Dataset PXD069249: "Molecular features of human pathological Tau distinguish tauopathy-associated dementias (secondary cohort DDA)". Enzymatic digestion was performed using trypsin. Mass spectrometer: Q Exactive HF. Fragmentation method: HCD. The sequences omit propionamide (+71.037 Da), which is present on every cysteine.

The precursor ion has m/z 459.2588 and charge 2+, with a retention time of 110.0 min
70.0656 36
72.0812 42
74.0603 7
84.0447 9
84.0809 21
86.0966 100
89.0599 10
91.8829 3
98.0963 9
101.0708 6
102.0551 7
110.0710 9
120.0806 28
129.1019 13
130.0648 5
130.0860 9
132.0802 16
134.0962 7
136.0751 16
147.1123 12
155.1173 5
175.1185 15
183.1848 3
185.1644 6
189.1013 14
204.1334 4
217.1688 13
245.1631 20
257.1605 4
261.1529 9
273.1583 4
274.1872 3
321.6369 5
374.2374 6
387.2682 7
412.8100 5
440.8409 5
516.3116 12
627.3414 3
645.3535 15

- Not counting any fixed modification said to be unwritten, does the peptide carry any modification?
  No modifications to list.

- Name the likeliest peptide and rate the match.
  KGDTAALGGK, good

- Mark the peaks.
  147.1123 → y1
204.1334 → y2
261.1529 → y3
374.2374 → y4
516.3116 → y6
129.1019 → y1-H2O
130.0860 → y1-NH3
74.0603 → T immonium
84.0809 → K-NH3 immonium
86.0966 → L/I immonium

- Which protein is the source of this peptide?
  Protein canopy homolog 3 (CNPY3, Q9BT09), residues 215 to 224.

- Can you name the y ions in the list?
  y1, y2, y3, y4 and y6.

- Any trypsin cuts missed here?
  Yes, 1: after K1.

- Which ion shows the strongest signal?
  m/z 86.0966 is due to L/I immonium, that is, the immonium ion of leucine or isoleucine.